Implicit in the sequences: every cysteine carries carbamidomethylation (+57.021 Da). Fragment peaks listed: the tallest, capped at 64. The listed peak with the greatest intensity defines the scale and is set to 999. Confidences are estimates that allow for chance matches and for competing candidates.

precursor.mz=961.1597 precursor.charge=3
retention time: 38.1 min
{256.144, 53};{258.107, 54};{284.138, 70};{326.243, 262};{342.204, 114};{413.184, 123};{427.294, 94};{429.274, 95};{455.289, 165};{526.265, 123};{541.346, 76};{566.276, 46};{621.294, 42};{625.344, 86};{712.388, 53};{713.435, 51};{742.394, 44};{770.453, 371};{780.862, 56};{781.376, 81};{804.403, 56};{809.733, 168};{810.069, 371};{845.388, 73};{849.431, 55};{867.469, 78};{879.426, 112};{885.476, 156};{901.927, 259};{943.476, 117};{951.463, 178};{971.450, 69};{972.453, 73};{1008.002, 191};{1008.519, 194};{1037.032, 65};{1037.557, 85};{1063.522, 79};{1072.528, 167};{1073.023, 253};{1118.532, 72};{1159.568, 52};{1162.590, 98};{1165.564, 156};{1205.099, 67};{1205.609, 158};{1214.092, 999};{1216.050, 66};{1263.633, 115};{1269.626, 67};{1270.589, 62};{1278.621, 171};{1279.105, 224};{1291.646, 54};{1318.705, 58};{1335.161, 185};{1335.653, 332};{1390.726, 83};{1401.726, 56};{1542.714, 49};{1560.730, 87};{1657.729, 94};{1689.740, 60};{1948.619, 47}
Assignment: LVLEPWELVLECHGGTYN(+0.98)GTAPAVVR [very high, 99%]
PTMs: deamidation on N18
Chemical formula: C130H201N33O39S
Monoisotopic mass: 2880.4480 Da
Precursor error: +3.2 ppm
Bonds covered: 15 of 25
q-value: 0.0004
Precursor neutral mass: 2880.457 Da
Order not fixed by the main ion series: L1-V2, C12-H13, G14-Y17, T20-A21, P22-R26
Fragment ions: 256.144 PW-28 internal, 284.138 PW internal, 326.243 b(3), 342.204 VLE internal, 413.184 EPW internal, 427.294 a(4), 455.289 b(4), 526.265 LEPW internal, 541.346 y(5), 713.435 y(7), 770.453 y(8), 780.862 y(15)^2, 845.388 y(16)^2, 867.469 b(7), 885.476 y(9), 901.927 y(17)^2, 951.463 y(18)^2, 1008.002 y(19)^2, 1063.522 y(20)-18^2, 1072.528 y(20)^2, 1073.023 y(20)^2 iso1, 1165.564 y(21)^2, 1205.099 y(22)-18^2, 1205.609 y(22)-18^2 iso1, 1214.092 y(22)^2, 1263.633 y(13), 1269.626 y(23)-18^2, 1278.621 y(23)^2, 1335.161 y(24)^2, 1335.653 y(24)^2 iso1, 1542.714 y(15)-18, 1560.730 y(15), 1689.740 y(16)

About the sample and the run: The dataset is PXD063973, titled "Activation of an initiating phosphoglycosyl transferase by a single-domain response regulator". Taxon: Myxococcus xanthus DK 1622. Sample conditions: strain: DK1622 background; material: cells. Enzymatic digestion was performed using trypsin. Acquisition: HCD on Orbitrap Exploris 480.